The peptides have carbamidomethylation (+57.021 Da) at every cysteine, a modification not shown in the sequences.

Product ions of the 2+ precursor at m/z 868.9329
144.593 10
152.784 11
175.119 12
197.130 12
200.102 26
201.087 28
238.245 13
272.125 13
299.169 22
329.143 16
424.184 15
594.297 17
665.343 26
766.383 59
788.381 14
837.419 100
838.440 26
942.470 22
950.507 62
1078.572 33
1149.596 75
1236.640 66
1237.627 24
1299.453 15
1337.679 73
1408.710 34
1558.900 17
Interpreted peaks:
ion	m/z
y1	175.119
y5	594.297
y6	665.343
y7	766.383
y8	837.419
y9	950.507
y10	1078.572
y11	1149.596
y12	1236.640
y13	1337.679
y14	1408.710
b3	200.102
b4	329.143
internal AE	201.087
internal AAE	272.125
Hits: {"GAAEATSAQLATAAYNAR": 0.99}
Elemental formula: C72H117N23O27 | Monoisotopic mass: 1735.8489 Da | Precursor error: +1.3 ppm | Backbone bonds with an ion: 12 of 17 | From protein: Methyl-accepting chemotaxis protein McpB (mcpB, Q9I6V6) | Location: 157-174 | Residues the ladder does not order: G1-A3, A14-A17

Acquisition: The sample derives from Pseudomonas aeruginosa BWHPSA046. Conditions of this sample: strain: PAO1; material: total cell lysate; extract: streptavidin enrichment of desthiobiotin-clicked proteins. Enzyme: trypsin. Acquired on Q Exactive Plus. Multiply charged fragments may be listed at their singly charged m/z, since the data were charge-deconvoluted.